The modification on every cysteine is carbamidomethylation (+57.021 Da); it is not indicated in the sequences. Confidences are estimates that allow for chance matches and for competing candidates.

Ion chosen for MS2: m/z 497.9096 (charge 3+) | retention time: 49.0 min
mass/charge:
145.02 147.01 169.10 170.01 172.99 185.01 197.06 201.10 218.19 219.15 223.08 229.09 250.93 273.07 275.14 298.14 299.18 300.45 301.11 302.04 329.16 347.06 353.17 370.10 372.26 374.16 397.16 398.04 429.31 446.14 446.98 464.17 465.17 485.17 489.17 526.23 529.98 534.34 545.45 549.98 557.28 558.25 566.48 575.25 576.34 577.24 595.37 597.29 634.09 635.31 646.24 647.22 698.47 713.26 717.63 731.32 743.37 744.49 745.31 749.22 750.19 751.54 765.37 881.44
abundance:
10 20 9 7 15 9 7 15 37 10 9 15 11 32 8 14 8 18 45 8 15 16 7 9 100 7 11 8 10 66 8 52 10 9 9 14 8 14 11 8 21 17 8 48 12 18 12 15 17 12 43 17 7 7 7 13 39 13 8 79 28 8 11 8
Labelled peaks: y1 147.01, y2 218.19, y3 347.06, y4 446.14, y5 575.25, y6 646.24, y7 743.37, y7(2+) 372.26, b2 301.11, b3 464.17, b4 577.24, b6 749.22, y3-18 329.16, a2 273.07, y4 isotope 446.98, b3 isotope 465.17, y5 isotope 576.34, y6 isotope 647.22, y7 isotope 744.49, b6 isotope 750.19
Putative IDs:
1. HYYLGDPAEVEAK [0.99]
Elemental formula: C68H98N16O22; Calculated mass: 1490.7042 Da; Error: +1.9 ppm; Intensity explained: 60%; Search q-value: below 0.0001; Source protein: 2,3-bisphosphoglycerate-dependent phosphoglycerate mutase (gpmA, D6GTZ2); Location: 226-238; Organism: Filifactor alocis; Residues the ladder does not order: H1-Y2, G5-D6

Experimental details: This sample is of Filifactor alocis origin. Sample conditions: material: cells; medium: fastidious anaerobe agar; time: 3 days; extract: tryptic digest (PreOmics iST). The proteins had been digested by trypsin. Instrument: Orbitrap Fusion, HCD. Expect fragment mass errors of up to 0.5 m/z.